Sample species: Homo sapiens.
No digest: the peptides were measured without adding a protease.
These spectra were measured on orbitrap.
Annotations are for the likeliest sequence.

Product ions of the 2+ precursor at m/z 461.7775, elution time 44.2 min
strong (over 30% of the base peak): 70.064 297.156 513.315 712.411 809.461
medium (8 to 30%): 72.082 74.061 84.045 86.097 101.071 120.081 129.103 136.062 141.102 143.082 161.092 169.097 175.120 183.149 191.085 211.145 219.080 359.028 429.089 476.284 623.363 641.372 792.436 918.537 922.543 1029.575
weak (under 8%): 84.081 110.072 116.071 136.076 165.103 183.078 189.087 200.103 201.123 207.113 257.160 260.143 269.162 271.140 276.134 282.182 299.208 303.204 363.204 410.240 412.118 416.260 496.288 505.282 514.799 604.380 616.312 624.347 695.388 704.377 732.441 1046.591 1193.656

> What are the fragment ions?
175.120 -> y1, 416.260 -> y4, 513.315 -> y5, 257.160 -> y5++, 641.372 -> y6, 712.411 -> y7, 809.461 -> y8, 211.145 -> b2, 282.182 -> b3, 410.240 -> b4, 496.288 -> y5-NH3, 624.347 -> y6-NH3, 695.388 -> y7-NH3, 792.436 -> y8-NH3, 183.149 -> a2, 922.543 -> precursor, 141.102 -> int. PA-CO, 169.097 -> int. PA, 200.103 -> int. AQ, 297.156 -> int. PAQ, 70.064 -> imm(P), 84.045 -> imm(Q-NH3), 86.097 -> imm(L/I), 101.071 -> imm(Q)

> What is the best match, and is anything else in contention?
LPAQPAGLR
Certainty: 99%

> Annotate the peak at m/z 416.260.
The signal at m/z 416.260 is annotated y4: the last 4 residues (AGLR), charge 1+.

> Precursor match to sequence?
theoretical_mz=461.7771; error=+0.9 ppm.